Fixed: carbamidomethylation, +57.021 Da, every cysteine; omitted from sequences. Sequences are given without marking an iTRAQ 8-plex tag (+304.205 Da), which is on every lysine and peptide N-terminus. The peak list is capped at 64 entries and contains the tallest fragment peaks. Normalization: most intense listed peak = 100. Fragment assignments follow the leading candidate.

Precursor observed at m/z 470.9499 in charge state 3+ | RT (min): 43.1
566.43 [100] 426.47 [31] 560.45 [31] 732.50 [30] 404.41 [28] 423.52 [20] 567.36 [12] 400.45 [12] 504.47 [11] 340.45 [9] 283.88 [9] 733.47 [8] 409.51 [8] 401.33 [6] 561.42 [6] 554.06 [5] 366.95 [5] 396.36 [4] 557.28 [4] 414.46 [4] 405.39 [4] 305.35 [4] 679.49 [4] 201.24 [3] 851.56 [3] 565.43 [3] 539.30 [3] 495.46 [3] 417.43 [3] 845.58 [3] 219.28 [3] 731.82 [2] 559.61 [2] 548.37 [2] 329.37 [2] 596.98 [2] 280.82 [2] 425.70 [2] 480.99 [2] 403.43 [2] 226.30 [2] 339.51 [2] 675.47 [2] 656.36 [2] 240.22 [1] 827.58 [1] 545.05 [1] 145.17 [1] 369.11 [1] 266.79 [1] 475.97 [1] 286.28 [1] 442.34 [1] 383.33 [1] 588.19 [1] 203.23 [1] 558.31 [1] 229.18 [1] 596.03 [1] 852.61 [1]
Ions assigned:
ion	m/z
y2+	566.43
y2++	283.88
y3+	679.49
y3++	340.45
y5+	851.56
y5++	426.47
y7++	504.47
b1+	404.41
b3+	560.45
b4+	675.47
b5+	732.50
b5++	366.95
b6+	845.58
b6++	423.52
y2-H2O+	548.37
y5-H2O++	417.43
y7-H2O++	495.46
b4-H2O++	329.37
b6-H2O++	414.46
b1+ isotope	405.39
b3+ isotope	561.42
y2+ isotope	567.36
b5+ isotope	733.47
y5+ isotope	852.61
Putative peptide: VGVN[Deamidated]GLDK (95%)
Mods: deamidation on N4
Calculated mass: 1409.8340 Da
Precursor mass error: -4.3 ppm
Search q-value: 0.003
Protein: Osteoclast-stimulating factor 1 (Ostf1, Q6P686)
Order not fixed by the main ion series: G2-V3, D7-K8

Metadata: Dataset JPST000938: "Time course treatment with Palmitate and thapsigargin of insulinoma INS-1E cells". This one is from Rattus rattus. Conditions of this sample: material: INS-1E insulinoma cells; strain: INS-1E. The peptides result from digestion with trypsin. MS2 spectra: CID, acquired on LTQ Orbitrap Velos. The fragment scans are low resolution (about ±0.5 m/z).